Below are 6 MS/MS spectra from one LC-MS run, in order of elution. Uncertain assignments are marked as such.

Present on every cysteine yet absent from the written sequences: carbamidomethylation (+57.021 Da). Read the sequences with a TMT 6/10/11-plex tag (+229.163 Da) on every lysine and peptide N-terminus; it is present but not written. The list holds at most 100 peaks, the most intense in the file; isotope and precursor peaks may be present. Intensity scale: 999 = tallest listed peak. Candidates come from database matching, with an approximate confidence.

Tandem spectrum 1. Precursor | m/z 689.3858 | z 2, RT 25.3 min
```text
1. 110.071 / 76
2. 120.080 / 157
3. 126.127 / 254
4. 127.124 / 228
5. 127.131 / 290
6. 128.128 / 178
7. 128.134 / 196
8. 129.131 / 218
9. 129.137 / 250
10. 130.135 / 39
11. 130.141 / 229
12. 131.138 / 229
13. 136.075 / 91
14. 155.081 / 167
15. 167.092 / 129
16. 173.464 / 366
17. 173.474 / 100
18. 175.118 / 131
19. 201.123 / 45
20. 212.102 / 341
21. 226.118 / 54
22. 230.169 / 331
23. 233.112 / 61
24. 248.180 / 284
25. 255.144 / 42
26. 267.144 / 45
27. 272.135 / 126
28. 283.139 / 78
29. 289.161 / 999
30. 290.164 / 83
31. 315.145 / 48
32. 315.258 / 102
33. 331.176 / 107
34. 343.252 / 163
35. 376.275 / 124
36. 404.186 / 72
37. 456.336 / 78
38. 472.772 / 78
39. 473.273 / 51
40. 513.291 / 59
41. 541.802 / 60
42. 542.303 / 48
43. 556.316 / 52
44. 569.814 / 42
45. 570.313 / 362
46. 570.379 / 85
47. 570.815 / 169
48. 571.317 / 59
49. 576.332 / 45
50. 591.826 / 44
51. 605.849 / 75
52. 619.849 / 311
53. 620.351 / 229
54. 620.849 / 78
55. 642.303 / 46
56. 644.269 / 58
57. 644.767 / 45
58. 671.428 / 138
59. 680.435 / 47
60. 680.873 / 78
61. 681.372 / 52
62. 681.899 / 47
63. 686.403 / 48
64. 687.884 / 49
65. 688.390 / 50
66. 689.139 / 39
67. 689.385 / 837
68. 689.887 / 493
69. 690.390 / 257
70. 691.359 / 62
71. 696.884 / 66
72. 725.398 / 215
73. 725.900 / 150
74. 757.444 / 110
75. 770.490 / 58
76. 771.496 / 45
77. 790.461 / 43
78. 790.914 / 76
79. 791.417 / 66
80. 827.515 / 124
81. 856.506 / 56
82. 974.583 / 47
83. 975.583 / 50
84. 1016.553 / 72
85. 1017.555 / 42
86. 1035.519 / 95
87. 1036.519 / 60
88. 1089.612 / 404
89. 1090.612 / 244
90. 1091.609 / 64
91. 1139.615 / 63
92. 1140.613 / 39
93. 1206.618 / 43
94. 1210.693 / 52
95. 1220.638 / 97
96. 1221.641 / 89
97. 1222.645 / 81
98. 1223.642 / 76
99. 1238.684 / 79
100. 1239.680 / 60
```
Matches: not identified

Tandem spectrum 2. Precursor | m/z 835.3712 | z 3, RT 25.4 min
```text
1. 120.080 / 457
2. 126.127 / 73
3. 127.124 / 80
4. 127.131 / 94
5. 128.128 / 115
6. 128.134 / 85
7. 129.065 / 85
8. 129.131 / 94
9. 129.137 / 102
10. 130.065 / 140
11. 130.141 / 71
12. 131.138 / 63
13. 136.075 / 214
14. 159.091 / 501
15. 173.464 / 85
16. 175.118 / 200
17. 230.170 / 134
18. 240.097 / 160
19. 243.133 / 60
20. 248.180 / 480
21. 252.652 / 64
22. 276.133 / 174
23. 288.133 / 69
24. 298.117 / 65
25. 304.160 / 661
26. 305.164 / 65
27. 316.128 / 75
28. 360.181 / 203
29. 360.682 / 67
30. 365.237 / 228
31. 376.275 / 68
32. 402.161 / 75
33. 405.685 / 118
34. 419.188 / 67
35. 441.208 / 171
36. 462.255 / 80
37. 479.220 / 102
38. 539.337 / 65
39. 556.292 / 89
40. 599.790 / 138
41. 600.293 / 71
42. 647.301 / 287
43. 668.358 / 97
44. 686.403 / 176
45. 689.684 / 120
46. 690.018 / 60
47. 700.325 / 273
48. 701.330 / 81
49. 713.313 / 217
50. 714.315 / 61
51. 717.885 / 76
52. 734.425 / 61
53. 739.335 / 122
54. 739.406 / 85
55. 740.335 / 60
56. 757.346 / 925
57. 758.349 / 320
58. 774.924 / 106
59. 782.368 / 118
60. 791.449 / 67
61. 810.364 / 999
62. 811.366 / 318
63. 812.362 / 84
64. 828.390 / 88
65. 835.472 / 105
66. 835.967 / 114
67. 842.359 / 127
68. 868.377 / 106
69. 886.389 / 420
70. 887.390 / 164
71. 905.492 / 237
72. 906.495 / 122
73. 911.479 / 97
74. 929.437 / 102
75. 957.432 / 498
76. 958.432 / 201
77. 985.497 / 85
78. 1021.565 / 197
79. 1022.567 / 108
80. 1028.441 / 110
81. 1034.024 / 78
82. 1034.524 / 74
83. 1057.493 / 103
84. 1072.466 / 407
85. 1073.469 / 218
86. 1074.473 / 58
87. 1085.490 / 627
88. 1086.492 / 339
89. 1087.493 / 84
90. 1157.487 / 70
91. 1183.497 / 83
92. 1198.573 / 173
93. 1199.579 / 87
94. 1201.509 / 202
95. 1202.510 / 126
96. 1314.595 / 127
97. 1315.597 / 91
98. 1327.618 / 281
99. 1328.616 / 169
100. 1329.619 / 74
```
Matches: no peptide assigned
A peptide near this m/z would explain some peaks: YEVIGNPPNVAVPTHFYK, 3+, precursor 835.13. Ions: y(1) at 376.275, y(2) at 539.337, y(3) at 686.403, b(4) at 734.425, b(5) at 791.449, b(6) at 905.492, y(6) at 1021.565

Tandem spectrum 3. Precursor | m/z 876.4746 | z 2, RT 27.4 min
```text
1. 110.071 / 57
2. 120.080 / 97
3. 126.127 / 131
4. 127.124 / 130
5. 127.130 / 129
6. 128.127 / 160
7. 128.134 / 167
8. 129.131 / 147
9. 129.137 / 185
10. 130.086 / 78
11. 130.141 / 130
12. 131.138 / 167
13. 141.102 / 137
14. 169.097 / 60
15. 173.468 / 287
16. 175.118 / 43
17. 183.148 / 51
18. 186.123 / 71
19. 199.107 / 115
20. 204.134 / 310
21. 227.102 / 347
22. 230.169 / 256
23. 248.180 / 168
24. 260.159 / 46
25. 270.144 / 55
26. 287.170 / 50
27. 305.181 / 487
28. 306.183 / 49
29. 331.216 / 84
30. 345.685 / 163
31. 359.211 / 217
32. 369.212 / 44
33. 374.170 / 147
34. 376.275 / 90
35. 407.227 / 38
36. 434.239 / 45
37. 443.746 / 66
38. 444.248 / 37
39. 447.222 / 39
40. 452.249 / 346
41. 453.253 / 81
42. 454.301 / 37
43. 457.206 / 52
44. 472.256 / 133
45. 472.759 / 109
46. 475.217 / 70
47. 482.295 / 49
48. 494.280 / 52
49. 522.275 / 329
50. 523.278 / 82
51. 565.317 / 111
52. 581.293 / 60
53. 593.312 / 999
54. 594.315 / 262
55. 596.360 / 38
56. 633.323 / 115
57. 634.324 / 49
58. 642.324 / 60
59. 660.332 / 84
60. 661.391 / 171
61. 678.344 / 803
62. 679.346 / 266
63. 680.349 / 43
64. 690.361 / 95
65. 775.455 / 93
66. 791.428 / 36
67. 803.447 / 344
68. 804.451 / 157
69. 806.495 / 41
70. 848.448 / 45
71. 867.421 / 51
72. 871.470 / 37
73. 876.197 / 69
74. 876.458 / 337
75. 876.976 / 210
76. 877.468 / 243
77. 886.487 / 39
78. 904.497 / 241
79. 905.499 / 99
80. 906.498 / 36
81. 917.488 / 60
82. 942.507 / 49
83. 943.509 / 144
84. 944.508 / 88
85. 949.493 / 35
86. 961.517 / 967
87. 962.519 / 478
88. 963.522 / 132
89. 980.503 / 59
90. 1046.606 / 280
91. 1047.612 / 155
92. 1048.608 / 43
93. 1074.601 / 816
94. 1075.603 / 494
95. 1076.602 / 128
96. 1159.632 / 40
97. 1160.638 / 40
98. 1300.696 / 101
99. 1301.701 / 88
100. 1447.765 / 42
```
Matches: not identified

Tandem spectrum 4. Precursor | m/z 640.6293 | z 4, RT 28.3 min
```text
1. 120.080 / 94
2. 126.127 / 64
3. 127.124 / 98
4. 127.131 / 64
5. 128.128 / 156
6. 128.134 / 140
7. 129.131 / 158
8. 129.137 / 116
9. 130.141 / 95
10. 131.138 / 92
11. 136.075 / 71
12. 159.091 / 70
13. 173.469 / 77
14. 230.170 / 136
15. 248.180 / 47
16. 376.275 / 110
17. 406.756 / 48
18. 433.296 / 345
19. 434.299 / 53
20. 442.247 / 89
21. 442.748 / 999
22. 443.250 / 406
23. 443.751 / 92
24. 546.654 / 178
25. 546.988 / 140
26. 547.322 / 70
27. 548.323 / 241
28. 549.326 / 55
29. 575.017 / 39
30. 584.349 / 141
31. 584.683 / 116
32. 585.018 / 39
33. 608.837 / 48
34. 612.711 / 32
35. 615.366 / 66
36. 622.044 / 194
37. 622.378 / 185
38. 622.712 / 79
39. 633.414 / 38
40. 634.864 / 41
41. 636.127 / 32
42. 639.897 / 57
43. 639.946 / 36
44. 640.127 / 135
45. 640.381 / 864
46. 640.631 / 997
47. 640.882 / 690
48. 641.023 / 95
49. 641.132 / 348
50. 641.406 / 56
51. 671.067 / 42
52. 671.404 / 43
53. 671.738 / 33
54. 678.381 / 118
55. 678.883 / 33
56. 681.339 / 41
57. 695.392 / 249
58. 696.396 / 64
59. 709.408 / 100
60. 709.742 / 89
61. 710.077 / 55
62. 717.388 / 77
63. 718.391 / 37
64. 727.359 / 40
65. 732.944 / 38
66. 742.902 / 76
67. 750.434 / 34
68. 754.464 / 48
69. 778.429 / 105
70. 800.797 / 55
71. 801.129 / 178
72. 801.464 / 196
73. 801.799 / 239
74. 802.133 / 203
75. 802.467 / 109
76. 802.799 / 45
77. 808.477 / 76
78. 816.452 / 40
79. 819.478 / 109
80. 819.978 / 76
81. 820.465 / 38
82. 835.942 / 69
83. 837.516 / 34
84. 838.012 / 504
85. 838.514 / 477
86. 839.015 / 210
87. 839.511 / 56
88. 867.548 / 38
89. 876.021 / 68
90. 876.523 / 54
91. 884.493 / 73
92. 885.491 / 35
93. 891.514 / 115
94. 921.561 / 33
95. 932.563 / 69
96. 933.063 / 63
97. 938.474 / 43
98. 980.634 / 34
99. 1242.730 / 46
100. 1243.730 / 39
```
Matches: no peptide assigned

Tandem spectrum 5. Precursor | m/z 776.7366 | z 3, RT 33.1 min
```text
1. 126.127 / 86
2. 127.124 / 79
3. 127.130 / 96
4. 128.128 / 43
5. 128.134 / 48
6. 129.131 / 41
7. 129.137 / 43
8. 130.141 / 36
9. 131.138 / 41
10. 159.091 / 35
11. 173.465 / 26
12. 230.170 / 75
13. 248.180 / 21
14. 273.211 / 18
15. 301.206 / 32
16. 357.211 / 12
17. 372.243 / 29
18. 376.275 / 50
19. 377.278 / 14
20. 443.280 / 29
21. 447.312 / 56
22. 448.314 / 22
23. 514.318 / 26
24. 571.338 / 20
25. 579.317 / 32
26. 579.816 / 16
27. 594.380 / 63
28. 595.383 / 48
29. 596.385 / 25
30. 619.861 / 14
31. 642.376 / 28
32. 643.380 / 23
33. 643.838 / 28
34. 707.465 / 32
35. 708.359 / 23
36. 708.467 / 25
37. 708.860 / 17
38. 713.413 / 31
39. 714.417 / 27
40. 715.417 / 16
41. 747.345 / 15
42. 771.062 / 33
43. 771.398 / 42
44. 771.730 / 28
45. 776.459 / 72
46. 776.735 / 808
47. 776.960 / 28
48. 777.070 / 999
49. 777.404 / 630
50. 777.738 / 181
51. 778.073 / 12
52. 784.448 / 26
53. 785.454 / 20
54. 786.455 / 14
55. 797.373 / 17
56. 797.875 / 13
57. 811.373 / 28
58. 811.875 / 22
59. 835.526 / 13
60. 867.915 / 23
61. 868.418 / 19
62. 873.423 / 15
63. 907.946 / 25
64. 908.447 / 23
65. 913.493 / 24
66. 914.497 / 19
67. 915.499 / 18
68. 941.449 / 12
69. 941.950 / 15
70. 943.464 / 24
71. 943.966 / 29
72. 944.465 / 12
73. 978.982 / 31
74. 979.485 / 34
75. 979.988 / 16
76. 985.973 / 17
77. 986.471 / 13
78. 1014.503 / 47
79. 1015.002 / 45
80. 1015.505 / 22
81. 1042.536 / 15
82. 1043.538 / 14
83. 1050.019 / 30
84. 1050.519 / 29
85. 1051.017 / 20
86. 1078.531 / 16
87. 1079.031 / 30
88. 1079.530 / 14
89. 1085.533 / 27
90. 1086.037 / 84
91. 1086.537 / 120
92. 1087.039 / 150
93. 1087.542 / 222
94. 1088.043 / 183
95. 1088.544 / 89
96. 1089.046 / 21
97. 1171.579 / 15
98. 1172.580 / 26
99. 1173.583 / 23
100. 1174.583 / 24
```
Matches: none found

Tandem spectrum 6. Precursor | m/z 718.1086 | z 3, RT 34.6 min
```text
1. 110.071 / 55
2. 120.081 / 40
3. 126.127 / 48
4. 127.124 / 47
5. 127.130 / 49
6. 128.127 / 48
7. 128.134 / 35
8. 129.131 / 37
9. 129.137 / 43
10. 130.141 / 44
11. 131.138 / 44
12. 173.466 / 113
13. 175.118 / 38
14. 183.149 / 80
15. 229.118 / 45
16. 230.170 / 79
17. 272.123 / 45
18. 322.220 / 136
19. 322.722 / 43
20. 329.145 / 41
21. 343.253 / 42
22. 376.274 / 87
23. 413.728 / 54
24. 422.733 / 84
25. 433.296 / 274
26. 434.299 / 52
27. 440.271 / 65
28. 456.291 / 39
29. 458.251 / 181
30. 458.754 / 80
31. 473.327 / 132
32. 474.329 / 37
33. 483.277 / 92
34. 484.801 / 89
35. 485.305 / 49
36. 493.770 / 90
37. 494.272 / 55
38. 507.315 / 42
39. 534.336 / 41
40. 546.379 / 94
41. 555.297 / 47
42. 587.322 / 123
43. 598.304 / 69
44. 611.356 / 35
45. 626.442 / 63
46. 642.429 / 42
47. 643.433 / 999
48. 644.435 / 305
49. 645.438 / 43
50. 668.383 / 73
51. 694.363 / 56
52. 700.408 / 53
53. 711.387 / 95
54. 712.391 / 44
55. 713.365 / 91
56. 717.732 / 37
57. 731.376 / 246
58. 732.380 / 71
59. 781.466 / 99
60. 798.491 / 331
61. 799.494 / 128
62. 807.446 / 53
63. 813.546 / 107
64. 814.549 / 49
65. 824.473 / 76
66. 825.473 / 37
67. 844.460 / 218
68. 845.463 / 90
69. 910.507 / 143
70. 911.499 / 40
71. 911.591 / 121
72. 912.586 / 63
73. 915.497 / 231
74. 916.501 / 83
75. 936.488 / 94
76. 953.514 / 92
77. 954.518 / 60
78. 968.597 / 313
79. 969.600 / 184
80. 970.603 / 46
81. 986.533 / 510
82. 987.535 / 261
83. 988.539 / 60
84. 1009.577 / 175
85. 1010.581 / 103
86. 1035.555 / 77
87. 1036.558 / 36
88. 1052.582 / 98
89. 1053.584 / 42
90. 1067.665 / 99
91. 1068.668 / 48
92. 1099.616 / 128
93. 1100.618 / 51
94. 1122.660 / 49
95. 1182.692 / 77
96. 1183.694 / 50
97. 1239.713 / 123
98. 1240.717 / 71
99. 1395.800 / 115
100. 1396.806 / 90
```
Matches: no confident match

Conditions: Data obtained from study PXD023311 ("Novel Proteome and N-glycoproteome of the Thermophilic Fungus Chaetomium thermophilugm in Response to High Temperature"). Organism: Thermochaetoides thermophila. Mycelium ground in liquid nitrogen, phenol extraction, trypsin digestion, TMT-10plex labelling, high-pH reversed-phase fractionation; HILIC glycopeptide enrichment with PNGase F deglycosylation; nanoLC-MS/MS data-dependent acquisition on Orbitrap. Peptides were generated by digestion with trypsin. Setup: Q Exactive Plus, HCD.